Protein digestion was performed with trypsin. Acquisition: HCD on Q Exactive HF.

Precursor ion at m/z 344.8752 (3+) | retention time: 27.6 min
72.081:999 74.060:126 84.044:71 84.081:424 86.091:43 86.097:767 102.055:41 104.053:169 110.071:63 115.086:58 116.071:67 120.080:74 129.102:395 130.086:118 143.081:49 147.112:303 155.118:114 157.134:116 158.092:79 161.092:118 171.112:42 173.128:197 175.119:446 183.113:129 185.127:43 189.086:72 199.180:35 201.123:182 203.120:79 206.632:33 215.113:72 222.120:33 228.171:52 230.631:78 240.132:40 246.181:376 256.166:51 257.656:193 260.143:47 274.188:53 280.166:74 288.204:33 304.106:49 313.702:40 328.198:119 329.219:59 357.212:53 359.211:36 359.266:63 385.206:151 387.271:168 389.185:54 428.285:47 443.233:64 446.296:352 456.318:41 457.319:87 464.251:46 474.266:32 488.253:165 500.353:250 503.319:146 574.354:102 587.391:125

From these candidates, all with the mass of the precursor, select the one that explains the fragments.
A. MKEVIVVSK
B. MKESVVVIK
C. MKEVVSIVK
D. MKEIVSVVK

MKEVVSIVK, choice C.

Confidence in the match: 0.99
Ion assignments: 72.081 [imm V], 86.097 [imm L/I], 84.081 [imm K-NH3], 129.102 [y1-H2O], 246.181 [y2], 446.296 [y4], 147.112 [y1], 173.128 [int SI-CO], 201.123 [int SI], 104.053 [imm M], 488.253 [b4], 183.113 [int SI-H2O], 74.060 [y1++], 130.086 [y1-NH3], 84.044 [imm E-H2O], 359.266 [y3], 389.185 [b3], 357.212 [int KEV], 228.171 [y2-H2O], 260.143 [b2], 428.285 [y4-H2O], 102.055 [imm E]